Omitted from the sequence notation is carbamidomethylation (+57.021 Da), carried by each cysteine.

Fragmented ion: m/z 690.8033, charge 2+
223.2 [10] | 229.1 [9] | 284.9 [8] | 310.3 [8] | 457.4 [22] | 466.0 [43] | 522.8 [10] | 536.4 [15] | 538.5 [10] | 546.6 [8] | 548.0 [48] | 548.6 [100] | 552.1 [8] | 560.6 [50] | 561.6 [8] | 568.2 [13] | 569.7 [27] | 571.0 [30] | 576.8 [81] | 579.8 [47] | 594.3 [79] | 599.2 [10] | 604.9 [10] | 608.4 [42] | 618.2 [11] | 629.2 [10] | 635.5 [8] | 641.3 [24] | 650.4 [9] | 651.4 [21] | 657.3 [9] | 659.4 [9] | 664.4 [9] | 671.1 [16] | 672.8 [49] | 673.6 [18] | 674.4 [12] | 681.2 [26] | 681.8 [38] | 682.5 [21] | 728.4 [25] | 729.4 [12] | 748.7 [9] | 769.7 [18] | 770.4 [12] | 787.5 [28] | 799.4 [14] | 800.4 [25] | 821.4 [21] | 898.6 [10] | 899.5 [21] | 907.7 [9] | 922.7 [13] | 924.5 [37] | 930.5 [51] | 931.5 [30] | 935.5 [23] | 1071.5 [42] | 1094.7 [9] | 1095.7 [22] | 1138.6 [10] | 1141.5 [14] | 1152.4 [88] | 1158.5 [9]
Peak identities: y9++ at 548.6, y10 at 1152.4, y10++ at 576.8, y5 at 594.3, b10++ at 579.8, b11++ at 608.4, b9 at 1071.5, p-H2O++ at 681.8, b8 at 924.5, b7 at 787.5, y8 at 935.5, y4 at 457.4, y9 at 1095.7, y7 at 821.4, b10-NH3 at 1141.5, b7-NH3 at 770.4, y2 at 223.2, b10 at 1158.5, b6-NH3 at 657.3, b2 at 229.1, y3 at 310.3
Matches:
1. VEGCNNIHFSGF (confidence 0.99)
Mods: only the fixed ones
Monoisotopic mass: 1379.5928 Da
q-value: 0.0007
Precursor neutral mass: 1379.592 Da
Specificity: one end was not made by the enzyme
Residues the ladder does not order: V1-E2, N6-I7

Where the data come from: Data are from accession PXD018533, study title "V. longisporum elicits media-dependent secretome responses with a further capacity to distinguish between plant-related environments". Organism: Verticillium longisporum. Sample conditions: strain: Vl43; material: culture supernatant (exoproteome); medium: simulated xylem medium; time: 4 days in test medium after 4 days pre-culture. enzyme=trypsin. Setup: LTQ Orbitrap Velos, CID. Fragments were measured at unit resolution, so match them within 0.5 m/z.